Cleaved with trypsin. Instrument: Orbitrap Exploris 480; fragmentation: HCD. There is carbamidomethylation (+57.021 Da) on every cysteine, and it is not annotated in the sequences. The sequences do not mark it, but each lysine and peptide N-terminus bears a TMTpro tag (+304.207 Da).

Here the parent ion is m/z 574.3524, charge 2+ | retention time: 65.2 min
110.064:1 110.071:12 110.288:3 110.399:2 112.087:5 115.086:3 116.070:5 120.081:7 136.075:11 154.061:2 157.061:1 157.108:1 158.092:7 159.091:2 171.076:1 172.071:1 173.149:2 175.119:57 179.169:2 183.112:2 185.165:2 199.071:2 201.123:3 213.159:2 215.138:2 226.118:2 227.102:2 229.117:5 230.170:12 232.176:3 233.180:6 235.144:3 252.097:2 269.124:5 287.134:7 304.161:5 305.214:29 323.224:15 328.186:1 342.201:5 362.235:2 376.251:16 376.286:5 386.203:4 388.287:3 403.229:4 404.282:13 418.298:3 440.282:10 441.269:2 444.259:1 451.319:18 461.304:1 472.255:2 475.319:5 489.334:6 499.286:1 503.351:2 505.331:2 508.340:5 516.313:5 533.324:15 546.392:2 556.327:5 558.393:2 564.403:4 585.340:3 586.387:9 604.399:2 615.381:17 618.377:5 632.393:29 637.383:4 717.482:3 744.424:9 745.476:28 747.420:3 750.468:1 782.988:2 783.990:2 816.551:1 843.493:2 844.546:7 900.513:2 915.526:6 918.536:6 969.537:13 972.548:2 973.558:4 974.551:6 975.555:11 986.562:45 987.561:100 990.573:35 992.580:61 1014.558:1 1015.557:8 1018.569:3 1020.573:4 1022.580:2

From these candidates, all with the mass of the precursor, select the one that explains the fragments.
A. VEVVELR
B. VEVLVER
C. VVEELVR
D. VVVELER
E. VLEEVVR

Final answer: B, VEVLVER. Matches among the b and y ions: 7 for A, 11 for B, 6 for C, 6 for D and 3 for E.

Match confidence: 99%
Peak annotations: y1 175.119, cleaved tag 305.214, b3 632.393, b4 745.476, y5 615.381, b2 533.324, b1 404.282, y6 744.424, b5 844.546, y2-17 287.134, y1-17 158.092, imm(R-17) 112.087, y2 304.161, a1 376.286, y4 516.313, int EVL 342.201, y3 403.229, y3-17 386.203, a4 717.482, a3 604.399, a2 505.331, int EVLV 441.269, a5 816.551, y1-18 157.108, y4-17 499.286